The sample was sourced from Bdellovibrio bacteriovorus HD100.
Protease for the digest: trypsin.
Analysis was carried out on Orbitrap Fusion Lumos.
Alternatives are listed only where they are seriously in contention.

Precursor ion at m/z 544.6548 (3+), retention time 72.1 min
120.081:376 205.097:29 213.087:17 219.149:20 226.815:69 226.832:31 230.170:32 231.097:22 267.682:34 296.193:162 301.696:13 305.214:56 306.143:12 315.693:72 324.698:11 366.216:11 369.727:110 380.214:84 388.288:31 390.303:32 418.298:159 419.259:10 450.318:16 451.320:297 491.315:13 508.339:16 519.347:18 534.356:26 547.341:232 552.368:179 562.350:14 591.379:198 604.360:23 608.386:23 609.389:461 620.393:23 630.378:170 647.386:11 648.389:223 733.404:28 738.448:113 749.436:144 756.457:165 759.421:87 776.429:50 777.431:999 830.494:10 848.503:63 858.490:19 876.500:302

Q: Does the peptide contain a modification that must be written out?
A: Yes. What should be reported: a TMTpro tag on the N-terminus and a TMTpro tag on K9.

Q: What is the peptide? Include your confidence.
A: (+304.21)-LETEVFGTK(+304.21)
Reliability: very strong
Alternatives: none

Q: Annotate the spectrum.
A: immonium F 120.081, FG internal 205.097, ET-18 internal 213.087, ET internal 231.097, y2-18^2+ 267.682, y3-18^2+ 296.193, cleaved tag 305.214, FGT internal 306.143, y4-18^2+ 369.727, a1 390.303, b1 418.298, y5-18^2+ 419.259, y1 451.320, a2 519.347, y2-18 534.356, b2 547.341, y2 552.368, y3-18 591.379, y3 609.389, a3 620.393, b3-18 630.378, b3 648.389, y4-18 738.448, a4 749.436, y4 756.457, b4-18 759.421, b4 777.431, a5 848.503, b5-18 858.490, b5 876.500